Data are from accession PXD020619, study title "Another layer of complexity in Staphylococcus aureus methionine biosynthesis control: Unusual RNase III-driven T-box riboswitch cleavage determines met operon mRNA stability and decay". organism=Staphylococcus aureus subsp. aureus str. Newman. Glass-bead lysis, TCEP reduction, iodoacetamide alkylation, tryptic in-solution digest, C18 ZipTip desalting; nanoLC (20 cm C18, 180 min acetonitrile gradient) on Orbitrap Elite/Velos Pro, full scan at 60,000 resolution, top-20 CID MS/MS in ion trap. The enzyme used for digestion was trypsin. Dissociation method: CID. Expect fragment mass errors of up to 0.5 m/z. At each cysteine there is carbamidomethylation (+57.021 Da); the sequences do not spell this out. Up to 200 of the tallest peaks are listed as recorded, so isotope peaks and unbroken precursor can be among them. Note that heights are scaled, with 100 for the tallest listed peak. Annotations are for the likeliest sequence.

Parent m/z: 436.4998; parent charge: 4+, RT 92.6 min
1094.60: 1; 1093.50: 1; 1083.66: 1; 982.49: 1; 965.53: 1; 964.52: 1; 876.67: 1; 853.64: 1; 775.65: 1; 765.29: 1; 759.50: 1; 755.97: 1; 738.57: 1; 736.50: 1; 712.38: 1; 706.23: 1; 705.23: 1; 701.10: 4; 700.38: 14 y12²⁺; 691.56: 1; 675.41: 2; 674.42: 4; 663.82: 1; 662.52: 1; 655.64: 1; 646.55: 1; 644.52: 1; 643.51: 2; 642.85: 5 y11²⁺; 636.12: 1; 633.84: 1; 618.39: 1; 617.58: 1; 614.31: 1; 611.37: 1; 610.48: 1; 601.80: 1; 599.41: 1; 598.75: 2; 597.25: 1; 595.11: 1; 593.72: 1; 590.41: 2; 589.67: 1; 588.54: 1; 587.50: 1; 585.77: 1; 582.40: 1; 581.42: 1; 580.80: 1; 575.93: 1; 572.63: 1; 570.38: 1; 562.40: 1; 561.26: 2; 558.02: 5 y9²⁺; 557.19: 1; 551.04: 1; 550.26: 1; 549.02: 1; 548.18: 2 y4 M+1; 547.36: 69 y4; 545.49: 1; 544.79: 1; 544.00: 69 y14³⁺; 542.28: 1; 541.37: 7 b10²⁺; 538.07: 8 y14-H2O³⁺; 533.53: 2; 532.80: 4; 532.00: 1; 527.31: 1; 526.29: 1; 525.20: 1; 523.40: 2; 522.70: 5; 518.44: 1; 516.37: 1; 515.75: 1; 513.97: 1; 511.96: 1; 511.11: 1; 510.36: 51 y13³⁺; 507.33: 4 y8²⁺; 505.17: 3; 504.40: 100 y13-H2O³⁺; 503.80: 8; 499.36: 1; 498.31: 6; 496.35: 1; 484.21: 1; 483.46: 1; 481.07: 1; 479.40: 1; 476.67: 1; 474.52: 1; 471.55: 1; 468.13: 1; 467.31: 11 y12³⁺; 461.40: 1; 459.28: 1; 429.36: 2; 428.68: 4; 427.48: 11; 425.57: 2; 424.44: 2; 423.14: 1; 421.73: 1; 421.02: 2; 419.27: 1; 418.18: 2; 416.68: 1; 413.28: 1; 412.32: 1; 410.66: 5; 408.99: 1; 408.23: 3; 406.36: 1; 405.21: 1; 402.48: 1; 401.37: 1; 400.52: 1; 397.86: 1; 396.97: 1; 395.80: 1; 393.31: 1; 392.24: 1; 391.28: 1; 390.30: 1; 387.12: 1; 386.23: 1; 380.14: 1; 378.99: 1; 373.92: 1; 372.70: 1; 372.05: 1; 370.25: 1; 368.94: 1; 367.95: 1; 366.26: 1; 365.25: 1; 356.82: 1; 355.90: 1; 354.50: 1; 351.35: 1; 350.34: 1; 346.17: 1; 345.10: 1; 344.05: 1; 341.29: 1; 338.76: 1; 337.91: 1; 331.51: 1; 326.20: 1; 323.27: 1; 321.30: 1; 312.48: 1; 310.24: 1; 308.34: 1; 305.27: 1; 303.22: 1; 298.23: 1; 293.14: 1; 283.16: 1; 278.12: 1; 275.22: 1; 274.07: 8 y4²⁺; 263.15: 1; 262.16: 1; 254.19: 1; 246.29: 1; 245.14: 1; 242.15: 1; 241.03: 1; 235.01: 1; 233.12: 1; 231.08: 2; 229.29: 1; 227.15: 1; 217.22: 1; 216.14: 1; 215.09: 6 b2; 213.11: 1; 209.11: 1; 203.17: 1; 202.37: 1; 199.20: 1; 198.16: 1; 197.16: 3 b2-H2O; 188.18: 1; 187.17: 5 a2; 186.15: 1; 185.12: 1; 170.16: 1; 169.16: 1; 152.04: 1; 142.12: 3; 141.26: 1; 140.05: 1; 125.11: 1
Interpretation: LTEDGLTHTLDIIK[Label:13C(6)15N(2)]R[Label:13C(6)15N(4)]
Est. probability: 0.99
PTMs: a heavy SILAC label on K14 and a heavy SILAC label on R15
Formula: C63[13C]12H129N15[15N]6O25
Backbone bonds with an ion: 8 of 14
Protein match: Manganese transport regulator (feoA, A0A0H3K6K5)
Species: Staphylococcus aureus
Residues whose order the peaks leave open: G5-L6, H8-L10, I12-R15